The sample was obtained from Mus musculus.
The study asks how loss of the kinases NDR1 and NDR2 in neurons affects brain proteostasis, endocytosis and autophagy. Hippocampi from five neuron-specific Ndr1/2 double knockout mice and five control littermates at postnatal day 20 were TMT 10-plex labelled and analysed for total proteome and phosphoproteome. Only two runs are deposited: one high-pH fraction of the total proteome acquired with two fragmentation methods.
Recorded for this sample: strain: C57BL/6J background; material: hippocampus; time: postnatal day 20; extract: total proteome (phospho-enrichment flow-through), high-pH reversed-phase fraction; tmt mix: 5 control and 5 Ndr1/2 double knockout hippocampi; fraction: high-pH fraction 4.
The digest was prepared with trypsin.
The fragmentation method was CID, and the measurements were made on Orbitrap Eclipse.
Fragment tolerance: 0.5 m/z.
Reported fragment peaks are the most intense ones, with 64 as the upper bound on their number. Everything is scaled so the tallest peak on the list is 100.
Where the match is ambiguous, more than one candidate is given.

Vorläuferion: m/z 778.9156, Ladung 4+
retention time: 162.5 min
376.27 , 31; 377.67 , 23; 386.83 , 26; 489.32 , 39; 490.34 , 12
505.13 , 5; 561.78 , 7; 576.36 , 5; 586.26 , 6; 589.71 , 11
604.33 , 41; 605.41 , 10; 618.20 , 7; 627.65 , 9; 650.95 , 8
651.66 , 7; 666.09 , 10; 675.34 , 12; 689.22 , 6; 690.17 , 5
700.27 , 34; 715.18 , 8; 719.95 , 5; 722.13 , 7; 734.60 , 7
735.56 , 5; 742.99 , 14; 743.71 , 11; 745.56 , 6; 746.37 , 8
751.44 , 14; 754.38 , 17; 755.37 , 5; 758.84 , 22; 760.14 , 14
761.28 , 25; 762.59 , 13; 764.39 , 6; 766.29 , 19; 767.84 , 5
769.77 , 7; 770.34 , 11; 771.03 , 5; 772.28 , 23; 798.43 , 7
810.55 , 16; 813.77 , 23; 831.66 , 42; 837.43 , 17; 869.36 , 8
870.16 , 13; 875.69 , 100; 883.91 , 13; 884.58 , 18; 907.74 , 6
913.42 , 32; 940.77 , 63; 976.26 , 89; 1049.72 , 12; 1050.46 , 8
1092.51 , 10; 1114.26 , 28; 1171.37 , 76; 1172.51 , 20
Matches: {"[+229.1629]-DHIIDDALVRLEM[+15.9949]IAM[+15.9949]ENPADLK[+229.1629]": 0.99}
Modifications: a TMT 6/10/11-plex tag on the N-terminus, oxidation on M13, oxidation on M16 and a TMT 6/10/11-plex tag on K23 | Theoretical neutral mass: 3111.6350 Da | Precursor error: -0.5 ppm | Share of listed intensity explained: 60% | From protein: Ubiquitin-protein ligase E3A (Ube3a, O08759) | Position in protein: 525-547 | Organism: Mus musculus | Measured neutral mass: 3111.633 Da | Residues the ladder does not order: D1-A7, V9-E12
Assigned peaks: 376.27 [y1]; 386.83 [y5(2+)]; 489.32 [y2]; 490.34 [y2 isotope]; 505.13 [b7(2+)]; 561.78 [b8(2+)]; 586.26 [y3-18]; 604.33 [y3]; 605.41 [y3 isotope]; 627.65 [b14(3+)]; 675.34 [y4]; 700.27 [b16(3+)]; 754.38 [y5-18]; 772.28 [y5]; 810.55 [b12(2+)]; 875.69 [b21(3+)]; 883.91 [b13(2+)]; 913.42 [b22(3+)]; 940.77 [b14(2+)]; 976.26 [b15(2+)]; 1049.72 [b16(2+)]; 1114.26 [b17(2+)]; 1171.37 [b18(2+)]